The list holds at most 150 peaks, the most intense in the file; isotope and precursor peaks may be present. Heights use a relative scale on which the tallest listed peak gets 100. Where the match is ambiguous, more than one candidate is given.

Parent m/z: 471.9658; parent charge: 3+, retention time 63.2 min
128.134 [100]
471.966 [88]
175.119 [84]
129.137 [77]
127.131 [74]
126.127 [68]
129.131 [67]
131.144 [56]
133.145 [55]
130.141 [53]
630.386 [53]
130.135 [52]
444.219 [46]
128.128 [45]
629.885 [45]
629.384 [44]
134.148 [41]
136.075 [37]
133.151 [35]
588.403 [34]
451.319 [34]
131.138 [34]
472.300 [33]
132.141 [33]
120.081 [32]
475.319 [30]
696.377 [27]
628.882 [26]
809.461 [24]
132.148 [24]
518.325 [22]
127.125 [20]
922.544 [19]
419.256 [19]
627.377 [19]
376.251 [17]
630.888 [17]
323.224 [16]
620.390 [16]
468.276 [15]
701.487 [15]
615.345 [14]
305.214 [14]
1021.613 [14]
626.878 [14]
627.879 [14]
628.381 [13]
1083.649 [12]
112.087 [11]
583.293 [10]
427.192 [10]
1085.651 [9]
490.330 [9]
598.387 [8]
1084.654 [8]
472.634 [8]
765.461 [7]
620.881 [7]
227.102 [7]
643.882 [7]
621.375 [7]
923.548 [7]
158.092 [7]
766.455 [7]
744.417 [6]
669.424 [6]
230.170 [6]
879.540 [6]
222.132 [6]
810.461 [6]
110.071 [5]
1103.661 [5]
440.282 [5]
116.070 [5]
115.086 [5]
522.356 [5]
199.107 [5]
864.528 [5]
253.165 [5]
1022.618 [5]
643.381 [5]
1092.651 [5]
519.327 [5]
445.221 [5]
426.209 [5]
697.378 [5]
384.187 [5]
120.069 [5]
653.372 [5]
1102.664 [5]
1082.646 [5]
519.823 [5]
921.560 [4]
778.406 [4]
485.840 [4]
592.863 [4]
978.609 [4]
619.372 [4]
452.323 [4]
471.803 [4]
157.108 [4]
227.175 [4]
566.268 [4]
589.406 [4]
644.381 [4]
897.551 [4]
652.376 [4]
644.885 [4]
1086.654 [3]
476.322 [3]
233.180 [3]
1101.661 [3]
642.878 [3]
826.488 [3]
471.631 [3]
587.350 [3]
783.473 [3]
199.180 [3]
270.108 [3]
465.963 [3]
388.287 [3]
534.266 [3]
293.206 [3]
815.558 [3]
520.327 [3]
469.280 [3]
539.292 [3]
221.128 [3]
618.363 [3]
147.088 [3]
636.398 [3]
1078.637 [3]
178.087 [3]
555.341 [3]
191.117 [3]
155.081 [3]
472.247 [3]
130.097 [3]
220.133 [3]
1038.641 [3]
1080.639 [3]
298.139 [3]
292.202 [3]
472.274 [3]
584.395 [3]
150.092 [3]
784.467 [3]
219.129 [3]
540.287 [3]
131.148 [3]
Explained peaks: 112.087 is imm(R-NH3), 126.127 is reporter ion, 127.125 is reporter ion, 127.131 is reporter ion, 128.128 is reporter ion, 128.134 is reporter ion, 129.131 is reporter ion, 129.137 is reporter ion, 130.135 is reporter ion, 130.141 is reporter ion, 131.138 is reporter ion, 131.144 is reporter ion, 131.148 is reporter ion, 132.141 is reporter ion, 132.148 is reporter ion, 133.145 is reporter ion, 133.151 is reporter ion, 134.148 is reporter ion, 157.108 is y1-H2O, 158.092 is y1-NH3, 175.119 is y1, 270.108 is int(PGD), 305.214 is tag ion, 376.251 is b1, 426.209 is y4-H2O, 427.192 is y4-NH3, 444.219 is y4, 445.221 is y4 isotope, 465.963 is p-H2O³⁺, 471.966 is p³⁺, 472.300 is p³⁺ isotope, 472.634 is p³⁺ 2nd isotope, 475.319 is b2, 476.322 is b2 isotope, 485.840 is b6²⁺, 583.293 is y5-NH3, 588.403 is b3, 589.406 is b3 isotope, 620.390 is b9²⁺, 696.377 is y6-NH3, 697.378 is y6-NH3 isotope, 701.487 is b4, 809.461 is y7-NH3, 810.461 is y7-NH3 isotope, 826.488 is y7, 921.560 is y8-H2O, 922.544 is y8-NH3, 923.548 is y8-NH3 isotope, 1021.613 is y9-NH3, 1022.618 is y9-NH3 isotope, 1038.641 is y9
Call: (+304.21)-AVLLLRPGDR
Conf.: secure, 99%
Cleavages seen: 6 of 9
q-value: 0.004
Order not shown by the fragments: L5-R6, P7-D9

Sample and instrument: The material is from Homo sapiens. Digestion enzyme: trypsin. Instrument: Orbitrap Exploris 480 (fragmentation by HCD).